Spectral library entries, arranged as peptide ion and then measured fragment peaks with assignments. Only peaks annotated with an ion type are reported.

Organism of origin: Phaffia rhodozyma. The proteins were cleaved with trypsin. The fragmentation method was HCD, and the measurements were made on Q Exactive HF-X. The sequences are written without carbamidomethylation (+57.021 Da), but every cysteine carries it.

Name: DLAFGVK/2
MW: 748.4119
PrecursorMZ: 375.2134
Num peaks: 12
120.0808 7 Imm-F
129.1023 11 y1-H2O+
130.0862 5 y1-NH3+
147.1127 12 y1+
201.1233 100 a2+
229.1183 17 b2+
246.1806 5 y2+
276.1342 15 int(AFG)
300.1542 2 b3+
303.2025 14 y3+
450.2704 16 y4+
521.3079 48 y5+
Reliability: 0.95

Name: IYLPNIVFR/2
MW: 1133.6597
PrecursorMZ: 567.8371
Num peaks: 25
120.0808 5 Imm-F
136.0755 27 Imm-Y
175.1188 7 y1+
183.1490 2 int(LP-CO)
211.1441 2 int(LP)
212.1027 8 int(PN)
249.1594 70 a2+
277.1542 59 b2+
322.1867 4 y2+
325.1866 8 int(LPN)
364.7072 2 y6-NH3++
373.2209 20 y6++
390.2383 2 b3+
421.2544 7 y3+
424.2549 4 int(PNIV)
429.7627 4 y7++
438.2706 1 int(LPNI)
534.3389 5 y4+
631.3564 2 y5-NH3+
648.3818 10 y5+
728.4079 3 y6-NH3+
745.4346 100 y6+
841.4954 2 y7-NH3+
858.5187 33 y7+
1021.5812 12 y8+
Reliability: 0.99